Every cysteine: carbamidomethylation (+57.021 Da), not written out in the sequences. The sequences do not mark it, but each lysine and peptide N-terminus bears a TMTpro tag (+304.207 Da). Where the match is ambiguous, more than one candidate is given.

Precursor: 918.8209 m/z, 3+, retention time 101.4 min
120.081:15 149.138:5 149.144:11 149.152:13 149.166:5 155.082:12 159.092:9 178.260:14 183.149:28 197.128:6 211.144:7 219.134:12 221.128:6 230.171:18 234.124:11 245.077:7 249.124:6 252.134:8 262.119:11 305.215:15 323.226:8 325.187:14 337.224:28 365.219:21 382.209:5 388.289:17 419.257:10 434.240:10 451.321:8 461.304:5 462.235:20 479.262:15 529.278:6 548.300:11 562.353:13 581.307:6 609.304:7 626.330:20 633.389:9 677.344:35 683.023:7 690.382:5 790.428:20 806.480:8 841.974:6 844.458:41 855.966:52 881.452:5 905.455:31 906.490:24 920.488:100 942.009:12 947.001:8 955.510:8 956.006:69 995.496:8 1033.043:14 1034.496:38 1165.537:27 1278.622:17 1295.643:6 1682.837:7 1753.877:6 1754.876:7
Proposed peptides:
#1 NEEIDEMIKEAPGPINFTV (almost certain)
Modifications: only the fixed ones | Formula: C110[13C]14H198N24[15N]4O39S | Error: -1.2 ppm | Intensity explained: 73% | Source protein: Myosin regulatory light chain 2, ventricular/cardiac muscle isoform (Myl2, P51667) | Measured neutral mass: 2753.441 Da | Order taken from the database: P12-G13, P14-F17, T18-V19
Fragment ions:
imm. F: 120.081
PG internal: 155.082
PI-CO internal: 183.149
PI internal: 211.144
y2: 219.134
FT-CO internal: 221.128
NF-CO internal: 234.124
DE internal: 245.077
FT internal: 249.124
PGP internal: 252.134
NF internal: 262.119
intact tag: 305.215
PIN internal: 325.187
PGPI internal: 365.219
GPIN internal: 382.209
b1: 419.257
y4-H2O: 462.235
PGPIN internal: 479.262
b2: 548.300
KE internal: 562.353
PGPINF internal: 626.330
KEA internal: 633.389
b3: 677.344
y6: 690.382
b4: 790.428
EMIK internal: 806.480
y8: 844.458
b9++: 855.966
b5: 905.455
b10++: 920.488
b11-H2O++: 947.001
b11++: 956.006
b13++: 1033.043
b6: 1034.496
b7: 1165.537
b8: 1278.622

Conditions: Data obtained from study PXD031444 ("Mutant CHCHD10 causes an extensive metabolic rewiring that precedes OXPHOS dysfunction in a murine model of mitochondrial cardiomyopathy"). The sample originates from Mus musculus. Peptides were generated by digestion with trypsin. Spectra were recorded on Orbitrap Fusion Lumos using HCD fragmentation.